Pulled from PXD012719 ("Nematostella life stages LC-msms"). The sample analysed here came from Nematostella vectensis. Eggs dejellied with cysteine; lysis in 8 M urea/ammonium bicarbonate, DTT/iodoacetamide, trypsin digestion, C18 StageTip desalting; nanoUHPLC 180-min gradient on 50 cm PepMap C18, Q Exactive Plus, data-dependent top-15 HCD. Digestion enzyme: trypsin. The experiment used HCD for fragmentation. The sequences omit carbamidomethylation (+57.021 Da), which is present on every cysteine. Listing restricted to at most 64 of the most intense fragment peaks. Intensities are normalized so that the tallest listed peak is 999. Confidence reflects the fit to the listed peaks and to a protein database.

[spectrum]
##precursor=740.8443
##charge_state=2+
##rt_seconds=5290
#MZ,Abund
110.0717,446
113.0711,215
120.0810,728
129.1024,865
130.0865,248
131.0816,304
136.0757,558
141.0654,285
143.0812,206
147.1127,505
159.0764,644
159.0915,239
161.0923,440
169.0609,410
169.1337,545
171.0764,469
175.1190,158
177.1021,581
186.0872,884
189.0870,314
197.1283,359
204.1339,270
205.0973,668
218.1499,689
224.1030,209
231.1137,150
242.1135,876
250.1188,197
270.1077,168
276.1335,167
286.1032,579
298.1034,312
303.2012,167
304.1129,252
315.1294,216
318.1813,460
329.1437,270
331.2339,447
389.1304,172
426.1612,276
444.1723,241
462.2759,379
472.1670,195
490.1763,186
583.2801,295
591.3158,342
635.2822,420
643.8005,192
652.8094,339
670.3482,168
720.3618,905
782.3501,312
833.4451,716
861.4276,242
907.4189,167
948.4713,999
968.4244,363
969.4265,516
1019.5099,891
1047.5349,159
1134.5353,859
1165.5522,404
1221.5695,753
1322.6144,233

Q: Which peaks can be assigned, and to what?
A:
147.1127: y1
218.1499: y2
331.2339: y3
462.2759: y4
591.3158: y5
720.3618: y6
833.4451: y7
948.4713: y8
1019.5099: y9
1134.5353: y10
1221.5695: y11
1322.6144: y12
159.0764: b2
129.1024: y1-H2O
130.0865: y1-NH3
652.8094: y12-H2O 2+
141.0654: b2-H2O
242.1135: b3-H2O
329.1437: b4-H2O
444.1723: b5-H2O
131.0816: a2
161.0923: ST-CO internal
171.0764: ST-H2O internal
189.0870: ST internal
286.1032: TSD-H2O internal
304.1129: TSD internal
389.1304: SDAD internal

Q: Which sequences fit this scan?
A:
1. ASTSDADIEEMLAK | 0.99

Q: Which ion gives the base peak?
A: At m/z 948.4713 the ion is y8, which denotes the last 8 residues (DIEEMLAK), charge 1+.